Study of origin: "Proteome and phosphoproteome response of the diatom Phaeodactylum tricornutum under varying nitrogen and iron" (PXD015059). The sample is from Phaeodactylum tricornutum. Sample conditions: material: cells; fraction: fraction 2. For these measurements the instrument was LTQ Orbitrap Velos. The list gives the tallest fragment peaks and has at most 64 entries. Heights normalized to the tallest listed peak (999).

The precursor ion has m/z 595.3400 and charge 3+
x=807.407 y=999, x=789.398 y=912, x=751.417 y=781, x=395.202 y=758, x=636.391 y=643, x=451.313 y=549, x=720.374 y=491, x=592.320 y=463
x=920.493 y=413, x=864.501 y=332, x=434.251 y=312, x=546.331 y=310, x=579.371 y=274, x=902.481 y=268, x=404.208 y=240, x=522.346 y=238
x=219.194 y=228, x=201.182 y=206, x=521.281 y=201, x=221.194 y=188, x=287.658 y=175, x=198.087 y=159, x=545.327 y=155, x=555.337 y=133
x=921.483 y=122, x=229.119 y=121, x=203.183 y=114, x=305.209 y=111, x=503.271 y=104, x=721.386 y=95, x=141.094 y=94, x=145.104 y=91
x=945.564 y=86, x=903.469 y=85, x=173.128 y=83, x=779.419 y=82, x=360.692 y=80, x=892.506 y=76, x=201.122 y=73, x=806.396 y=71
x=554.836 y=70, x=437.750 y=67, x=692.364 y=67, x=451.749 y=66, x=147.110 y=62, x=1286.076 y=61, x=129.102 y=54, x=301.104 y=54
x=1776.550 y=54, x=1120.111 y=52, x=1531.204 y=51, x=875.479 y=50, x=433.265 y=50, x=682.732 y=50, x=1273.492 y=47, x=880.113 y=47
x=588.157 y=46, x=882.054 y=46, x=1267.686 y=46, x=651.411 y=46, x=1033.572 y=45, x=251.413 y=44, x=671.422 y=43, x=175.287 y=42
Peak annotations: 173.128 (internal SI-CO) | 201.122 (internal SI) | 229.119 (internal ID) | 305.209 (tag ion) | 434.251 (b1) | 451.313 (y1) | 503.271 (b2-H2O) | 521.281 (b2) | 522.346 (y2) | 579.371 (y3) | 592.320 (b3) | 636.391 (y4) | 720.374 (b4) | 721.386 (b4 iso1) | 751.417 (y5) | 779.419 (a5) | 789.398 (b5-H2O) | 807.407 (b5) | 864.501 (y6) | 892.506 (precursor++) | 902.481 (b6-H2O) | 903.469 (b6-NH3) | 920.493 (b6) | 921.483 (b6 iso1) | 1033.572 (b7)
Proposed peptides:
1. (+304.21)-ESAQSIIDGGAK(+304.21), 99%
Mods: an iTRAQ 8-plex tag on the N-terminus and an iTRAQ 8-plex tag on K12; Molecular formula: C62[13C]14H130N20[15N]2O26; Error: +2.5 ppm; Matched intensity: 65%; Bond coverage: 11 of 11; Observed mass: 1782.998 Da